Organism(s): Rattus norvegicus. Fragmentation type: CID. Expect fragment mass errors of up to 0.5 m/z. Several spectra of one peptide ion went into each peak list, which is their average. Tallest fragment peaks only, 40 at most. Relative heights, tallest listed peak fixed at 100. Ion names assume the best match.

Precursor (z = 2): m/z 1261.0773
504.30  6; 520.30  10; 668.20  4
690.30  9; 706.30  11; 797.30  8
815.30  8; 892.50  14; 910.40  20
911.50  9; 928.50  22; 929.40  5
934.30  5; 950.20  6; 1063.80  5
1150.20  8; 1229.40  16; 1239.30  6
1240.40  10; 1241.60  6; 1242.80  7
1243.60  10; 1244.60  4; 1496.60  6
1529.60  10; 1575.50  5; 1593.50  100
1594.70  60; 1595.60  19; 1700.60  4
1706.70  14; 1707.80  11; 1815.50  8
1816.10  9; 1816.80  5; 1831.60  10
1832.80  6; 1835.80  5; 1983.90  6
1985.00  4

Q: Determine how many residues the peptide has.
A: 22 amino acid residues.

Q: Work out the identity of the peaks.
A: {"520.30": "y(4)", "668.20": "b(7)-H2O", "706.30": "y(5)", "797.30": "b(8)-H2O or y(13)²⁺", "815.30": "b(8)", "910.40": "b(9)-H2O", "911.50": "b(9)-H2O M+1", "928.50": "b(9)", "929.40": "b(9) M+1", "950.20": "y(7)", "1150.20": "y(9)", "1240.40": "b(12)", "1241.60": "b(12) M+1", "1496.60": "y(12)", "1575.50": "y(13)-H2O", "1593.50": "y(13)", "1594.70": "y(13) M+1", "1700.60": "b(16)", "1706.70": "y(14)", "1707.80": "y(14) M+1", "1815.50": "b(17)", "1835.80": "y(15)", "1983.90": "b(18)-H2O", "1985.00": "b(18)-H2O M+1"}

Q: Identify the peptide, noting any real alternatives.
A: {"GLGLESEELPSQMSIEDWPEM(ox)K": "98%"}